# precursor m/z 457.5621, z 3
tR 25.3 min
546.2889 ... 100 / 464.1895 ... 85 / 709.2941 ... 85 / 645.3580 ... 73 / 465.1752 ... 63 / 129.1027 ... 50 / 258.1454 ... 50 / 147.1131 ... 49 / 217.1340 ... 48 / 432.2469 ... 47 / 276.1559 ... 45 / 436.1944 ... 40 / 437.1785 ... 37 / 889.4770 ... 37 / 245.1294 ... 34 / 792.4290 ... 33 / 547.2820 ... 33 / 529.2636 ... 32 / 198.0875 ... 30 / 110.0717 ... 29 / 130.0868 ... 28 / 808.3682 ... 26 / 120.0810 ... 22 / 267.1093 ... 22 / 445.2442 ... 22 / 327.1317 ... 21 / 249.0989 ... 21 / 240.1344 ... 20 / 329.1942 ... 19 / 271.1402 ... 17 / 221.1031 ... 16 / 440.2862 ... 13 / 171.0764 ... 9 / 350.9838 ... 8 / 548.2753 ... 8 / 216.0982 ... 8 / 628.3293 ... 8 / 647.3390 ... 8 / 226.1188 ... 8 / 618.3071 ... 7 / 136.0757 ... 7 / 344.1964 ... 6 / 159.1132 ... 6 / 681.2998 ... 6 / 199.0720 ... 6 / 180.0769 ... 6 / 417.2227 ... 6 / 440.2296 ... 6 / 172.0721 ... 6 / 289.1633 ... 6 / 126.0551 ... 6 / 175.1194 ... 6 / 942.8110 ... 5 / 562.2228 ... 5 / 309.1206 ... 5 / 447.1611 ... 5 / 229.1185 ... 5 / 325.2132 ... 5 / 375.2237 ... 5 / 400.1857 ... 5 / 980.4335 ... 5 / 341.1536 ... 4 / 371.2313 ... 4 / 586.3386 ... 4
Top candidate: QSEHPFVNGVEK, 99%
Modified residues: none | Elemental formula: C60H91N17O20 | Share of listed intensity explained: 78% | Bonds covered: 9 of 11 | Protein match: Cerebellar degeneration-related protein 2 (CDR2, Q01850) | Neutral mass: 1369.664 Da | Stretches of unproven order: Q1-S2, E3-H4
Fragment annotation: immonium H = 110.0717, immonium F = 120.0810, y1-H2O = 129.1027, y1-NH3 = 130.0868, y1 = 147.1131, internal NG = 172.0721, b2-H2O = 198.0875, b2-NH3 = 199.0720, b2 = 216.0982, internal PF-CO = 217.1340, internal VE = 229.1185, internal PF = 245.1294, internal EH-H2O = 249.0989, y2-H2O = 258.1454, internal EH = 267.1093, internal VNG = 271.1402, y2 = 276.1559, b3-H2O = 327.1317, internal PFV = 344.1964, y3 = 375.2237, internal NGVE = 400.1857, y4 = 432.2469, y8^2+ = 445.2442, b4-H2O = 464.1895, b4-NH3 = 465.1752, y5-NH3 = 529.2636, y5 = 546.2889, b5-NH3 = 562.2228, y6-NH3 = 628.3293, y6 = 645.3580, b6-NH3 = 709.2941, y7 = 792.4290, b7-NH3 = 808.3682, y8 = 889.4770

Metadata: This one is from Homo sapiens. Fragmentation type: HCD.